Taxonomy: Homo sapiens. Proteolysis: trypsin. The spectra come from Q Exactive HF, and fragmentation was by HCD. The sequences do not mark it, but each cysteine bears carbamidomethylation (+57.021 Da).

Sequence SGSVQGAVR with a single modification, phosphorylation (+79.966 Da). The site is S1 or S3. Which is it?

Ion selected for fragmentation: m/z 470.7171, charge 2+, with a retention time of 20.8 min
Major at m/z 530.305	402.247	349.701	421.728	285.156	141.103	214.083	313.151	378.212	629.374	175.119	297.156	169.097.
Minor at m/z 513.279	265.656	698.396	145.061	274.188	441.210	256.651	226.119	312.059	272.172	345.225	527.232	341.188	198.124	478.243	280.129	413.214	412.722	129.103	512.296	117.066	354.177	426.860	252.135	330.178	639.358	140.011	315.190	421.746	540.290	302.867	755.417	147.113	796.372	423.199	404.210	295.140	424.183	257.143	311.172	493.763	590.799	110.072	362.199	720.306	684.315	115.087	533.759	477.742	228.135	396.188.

Evidence: b2 at 145.061 and y7 at 796.372. Fits S3. Does not fit S1. The position is S3, as in SGS(ph)VQGAVR.

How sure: 0.99
What each peak is: 117.066: a2 | 145.061: b2 | 175.119: y1 | 214.083: b3-H3PO4 | 228.135: int(VQ) | 257.143: y5-NH3²⁺ | 265.656: y5²⁺ | 274.188: y2 | 285.156: int(VQG) | 312.059: b3 | 313.151: b4-H3PO4 | 315.190: y6²⁺ | 345.225: y3 | 349.701: y7-H3PO4²⁺ | 378.212: y8-H3PO4²⁺ | 402.247: y4 | 421.728: prec-H3PO4²⁺ | 441.210: b5-H3PO4 | 513.279: y5-NH3 | 530.305: y5 | 629.374: y6 | 698.396: y7-H3PO4 | 755.417: y8-H3PO4 | 796.372: y7